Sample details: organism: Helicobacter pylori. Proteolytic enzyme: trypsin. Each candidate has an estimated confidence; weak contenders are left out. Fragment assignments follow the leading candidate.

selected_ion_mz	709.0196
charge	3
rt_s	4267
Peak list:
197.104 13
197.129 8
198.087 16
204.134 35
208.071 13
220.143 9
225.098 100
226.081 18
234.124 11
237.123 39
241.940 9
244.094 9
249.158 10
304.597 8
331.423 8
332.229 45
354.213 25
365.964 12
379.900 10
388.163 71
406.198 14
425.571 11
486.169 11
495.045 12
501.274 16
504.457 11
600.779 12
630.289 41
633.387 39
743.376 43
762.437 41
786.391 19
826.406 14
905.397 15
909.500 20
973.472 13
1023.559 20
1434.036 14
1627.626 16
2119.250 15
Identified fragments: a2 197.104 | b2 225.098 | internal-EN-H2O 226.081 | internal-EN 244.094 | y2 332.229 | b3 388.163 | internal-YIE 406.198 | b5 630.289 | y5 633.387 | b6 743.376 | y6 762.437 | b7-H2O 826.406 | y7 909.500 | b8 973.472 | y8 1023.559
Rank 1: SHYIELTEENFESTIK(+57.02)K
How sure: toss-up
Lower-ranked matches: SHYIELTEENFESTIKK(+57.02) (long shot)
Observed mass: 2124.037 Da